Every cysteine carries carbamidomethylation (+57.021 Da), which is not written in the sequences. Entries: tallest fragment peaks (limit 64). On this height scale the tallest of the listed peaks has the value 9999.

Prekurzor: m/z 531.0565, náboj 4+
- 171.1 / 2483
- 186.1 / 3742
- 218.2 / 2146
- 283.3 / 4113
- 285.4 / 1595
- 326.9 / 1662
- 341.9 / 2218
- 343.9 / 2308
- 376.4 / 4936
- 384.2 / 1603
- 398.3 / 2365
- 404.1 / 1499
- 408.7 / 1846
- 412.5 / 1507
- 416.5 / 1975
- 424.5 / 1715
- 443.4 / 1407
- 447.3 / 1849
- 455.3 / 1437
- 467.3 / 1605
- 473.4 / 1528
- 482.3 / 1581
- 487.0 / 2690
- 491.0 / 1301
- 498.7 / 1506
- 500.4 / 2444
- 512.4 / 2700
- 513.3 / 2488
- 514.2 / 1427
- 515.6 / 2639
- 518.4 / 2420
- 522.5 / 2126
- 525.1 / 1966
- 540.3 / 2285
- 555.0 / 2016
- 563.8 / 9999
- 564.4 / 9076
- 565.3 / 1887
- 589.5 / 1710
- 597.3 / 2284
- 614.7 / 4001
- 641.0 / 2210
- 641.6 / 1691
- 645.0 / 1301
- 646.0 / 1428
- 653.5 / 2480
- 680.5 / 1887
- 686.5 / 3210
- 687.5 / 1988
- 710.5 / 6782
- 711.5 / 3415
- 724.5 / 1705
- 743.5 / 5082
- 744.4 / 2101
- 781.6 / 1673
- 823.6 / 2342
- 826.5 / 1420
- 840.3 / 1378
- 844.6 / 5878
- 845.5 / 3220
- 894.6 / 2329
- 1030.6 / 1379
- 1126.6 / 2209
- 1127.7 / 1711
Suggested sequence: GISGKGPILATPGKTGPAATQAK
Chance of being right: 99%
Other contenders: n/a
Mods: none; Chemical formula: C93H161N27O29; Precursor error: +0.7 ppm; Share of listed intensity explained: 55%; Bond coverage: 17 of 22; Order not shown by the fragments: G1-I2, S3-K5, T20-Q21, A22-K23
Matched peaks: 218.2 y2+, 447.3 y4+, 518.4 y5+, 589.5 y6+, 686.5 y7+, 743.5 y8+, 844.6 y9+, 487.0 y10++, 515.6 y11++, 1126.6 y12+, 563.8 y12++, 376.4 y12+++, 614.7 y13++, 840.3 y18++, 171.1 b2+, 443.4 b5+, 500.4 b6+, 597.3 b7+, 710.5 b8+, 823.6 b9+, 412.5 b9++, 894.6 b10+, 498.7 b11++, 826.5 y9-H2O+, 482.3 b6-H2O+, 343.9 y7++ or y11+++, 711.5 b8+ 13C, 744.4 y8+ 13C, 845.5 y9+ 13C, 1127.7 y12+ 13C

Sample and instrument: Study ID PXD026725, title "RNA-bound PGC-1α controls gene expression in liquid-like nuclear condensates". Sample species: Mus musculus. Enzyme: trypsin. Fragments were measured at unit resolution, so match them within 0.5 m/z.